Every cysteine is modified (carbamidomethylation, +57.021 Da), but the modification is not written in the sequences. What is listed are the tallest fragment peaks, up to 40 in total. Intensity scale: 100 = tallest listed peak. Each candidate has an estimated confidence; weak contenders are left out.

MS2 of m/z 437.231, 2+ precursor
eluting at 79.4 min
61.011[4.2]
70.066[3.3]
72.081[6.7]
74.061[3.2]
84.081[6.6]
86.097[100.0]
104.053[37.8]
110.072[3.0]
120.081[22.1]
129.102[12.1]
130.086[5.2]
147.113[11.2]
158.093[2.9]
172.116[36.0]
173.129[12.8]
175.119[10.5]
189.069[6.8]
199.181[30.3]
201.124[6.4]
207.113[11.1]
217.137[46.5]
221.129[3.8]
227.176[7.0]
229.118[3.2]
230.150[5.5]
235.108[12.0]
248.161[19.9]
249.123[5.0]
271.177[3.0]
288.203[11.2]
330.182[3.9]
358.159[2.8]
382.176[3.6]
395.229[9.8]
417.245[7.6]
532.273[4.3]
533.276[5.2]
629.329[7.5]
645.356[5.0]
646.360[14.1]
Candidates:
#1 MISFFTK (0.98)
Mods: none
Formula: C42H64N8O10S
Cleavages seen: 4 of 6
Precursor neutral mass: 872.447 Da
Fragment ions:
mz,ion
86.10,Imm-L/I
217.14,a2
104.05,Imm-M
120.08,Imm-F
248.16,y2
173.13,internal IS-CO
129.10,y1-H2O
235.11,internal SF
147.11,y1
207.11,internal SF-CO
395.23,y3
629.33,y5
84.08,Imm-K-NH3
201.12,internal IS
230.15,y2-H2O
130.09,y1-NH3
249.12,internal FT
221.13,internal FT-CO
382.18,internal SFF
74.06,Imm-T

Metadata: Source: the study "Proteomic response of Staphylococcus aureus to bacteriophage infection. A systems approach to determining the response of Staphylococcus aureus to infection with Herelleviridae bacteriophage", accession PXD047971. In terms of species, the sample is from Staphylococcus aureus. Sample details: strain: SA191REV (sequence type 239); material: cells; medium: LB. Enzyme used for proteolysis: trypsin. Instrument used: Q Exactive HF.